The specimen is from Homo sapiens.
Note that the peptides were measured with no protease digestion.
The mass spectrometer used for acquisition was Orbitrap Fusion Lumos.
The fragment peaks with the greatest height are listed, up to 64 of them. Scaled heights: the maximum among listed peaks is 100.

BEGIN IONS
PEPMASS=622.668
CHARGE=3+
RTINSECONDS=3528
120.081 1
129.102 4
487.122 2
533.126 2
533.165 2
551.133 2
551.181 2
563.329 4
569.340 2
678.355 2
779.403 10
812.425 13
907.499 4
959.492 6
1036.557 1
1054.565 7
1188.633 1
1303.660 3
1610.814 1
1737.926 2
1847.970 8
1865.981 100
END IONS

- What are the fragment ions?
  120.081 [b2-NH3(2+)]; 563.329 [y4]; 569.340 [b5]; 678.355 [y5]; 779.403 [y6]; 812.425 [b7]; 907.499 [y7]; 959.492 [b8]; 1036.557 [y8-H2O]; 1054.565 [y8]; 1188.633 [b10]; 1303.660 [b11]; 1610.814 [y13]; 1865.981 [parent]

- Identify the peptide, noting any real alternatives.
  VREIAQDFKTDLRFQ
Confidence: 99%

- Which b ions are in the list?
  b5, b7, b8, b10 and b11.

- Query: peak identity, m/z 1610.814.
  You are looking at y13 at m/z 1610.814, which corresponds to the last 13 residues (EIAQDFKTDLRFQ), charge 1+.

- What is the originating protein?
  Histone H3.3 (H3-3A, P84243), residues 72 to 86 (not unique: other genes encoding it, 2).

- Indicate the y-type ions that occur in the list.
  y4, y5, y6, y7, y8 and y13.